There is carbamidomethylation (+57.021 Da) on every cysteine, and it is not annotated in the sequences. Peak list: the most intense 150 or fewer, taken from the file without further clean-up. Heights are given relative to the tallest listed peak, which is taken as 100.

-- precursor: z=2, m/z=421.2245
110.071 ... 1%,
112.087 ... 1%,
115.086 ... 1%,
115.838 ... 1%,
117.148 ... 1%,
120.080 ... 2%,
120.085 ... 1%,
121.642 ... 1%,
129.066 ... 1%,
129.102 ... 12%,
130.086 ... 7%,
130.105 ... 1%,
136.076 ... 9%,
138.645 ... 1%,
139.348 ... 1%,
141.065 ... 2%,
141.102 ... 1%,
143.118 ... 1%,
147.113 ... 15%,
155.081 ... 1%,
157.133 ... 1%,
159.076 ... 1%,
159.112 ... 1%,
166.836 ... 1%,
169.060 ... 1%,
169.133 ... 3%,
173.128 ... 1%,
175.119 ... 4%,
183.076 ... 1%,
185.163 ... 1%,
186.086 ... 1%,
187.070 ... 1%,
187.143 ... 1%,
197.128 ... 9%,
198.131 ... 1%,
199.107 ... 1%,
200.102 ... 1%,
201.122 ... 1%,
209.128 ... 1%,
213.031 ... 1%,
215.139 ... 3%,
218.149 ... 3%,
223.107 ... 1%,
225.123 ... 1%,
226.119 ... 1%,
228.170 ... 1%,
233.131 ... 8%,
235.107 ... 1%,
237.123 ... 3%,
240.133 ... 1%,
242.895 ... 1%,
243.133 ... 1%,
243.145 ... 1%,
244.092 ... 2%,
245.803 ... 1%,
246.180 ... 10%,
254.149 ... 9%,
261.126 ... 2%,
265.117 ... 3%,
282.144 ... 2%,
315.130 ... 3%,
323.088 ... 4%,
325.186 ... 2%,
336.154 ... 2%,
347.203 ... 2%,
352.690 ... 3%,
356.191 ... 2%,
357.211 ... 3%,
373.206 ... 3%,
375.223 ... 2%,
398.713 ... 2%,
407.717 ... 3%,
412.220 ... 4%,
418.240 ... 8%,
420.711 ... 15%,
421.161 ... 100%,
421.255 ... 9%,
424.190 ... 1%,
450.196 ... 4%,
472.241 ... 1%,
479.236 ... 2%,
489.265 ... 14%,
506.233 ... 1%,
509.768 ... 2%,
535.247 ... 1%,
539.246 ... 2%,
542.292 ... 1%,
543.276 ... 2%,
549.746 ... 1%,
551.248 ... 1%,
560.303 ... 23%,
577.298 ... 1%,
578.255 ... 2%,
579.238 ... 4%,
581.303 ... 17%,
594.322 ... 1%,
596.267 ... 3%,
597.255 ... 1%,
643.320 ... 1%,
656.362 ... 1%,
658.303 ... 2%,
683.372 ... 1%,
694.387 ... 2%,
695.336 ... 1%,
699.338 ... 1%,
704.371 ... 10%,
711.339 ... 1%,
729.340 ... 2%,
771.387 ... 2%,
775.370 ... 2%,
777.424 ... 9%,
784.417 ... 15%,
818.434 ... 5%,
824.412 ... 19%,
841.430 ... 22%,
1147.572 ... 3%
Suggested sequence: GE[Dehydrated]LANEVK
Confidence: more likely than not
Fragment matches: 147.113 y1, 246.180 y2, 375.223 y3, 489.265 y4, 560.303 y5, 784.417 y7, 169.060 b2, 282.144 b3, 596.267 b6, 695.336 b7, 129.102 y1-H2O, 130.086 y1-NH3, 228.170 y2-H2O, 357.211 y3-H2O, 472.241 y4-NH3, 542.292 y5-H2O, 543.276 y5-NH3, 656.362 y6-NH3, 450.196 b5-NH3, 578.255 b6-H2O, 579.238 b6-NH3, 141.065 a2, 254.149 a3, 412.220 precursor-H2O(2+), 315.130 internal ANE, 130.105 y1-H2O+i

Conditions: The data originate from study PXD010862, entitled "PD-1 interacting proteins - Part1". Sample organism: Mus musculus. Short-term expanded CD4+ T cells were lysed in n-dodecyl-β-maltoside buffer. Affinity purification was on Strep-Tactin beads with D-biotin elution, then tryptic digestion. Analysis was on an Orbitrap Fusion Lumos using DDA HCD for the spectral library and SWATH-MS for quantification. The sample: material: CD4+ effector T cells; extract: Strep-Tactin affinity purification of PD-1 complexes. Enzymatic digestion was performed using trypsin. Spectra from Orbitrap Fusion Lumos. The software merged each recognised isotope cluster into one peak at charge 1.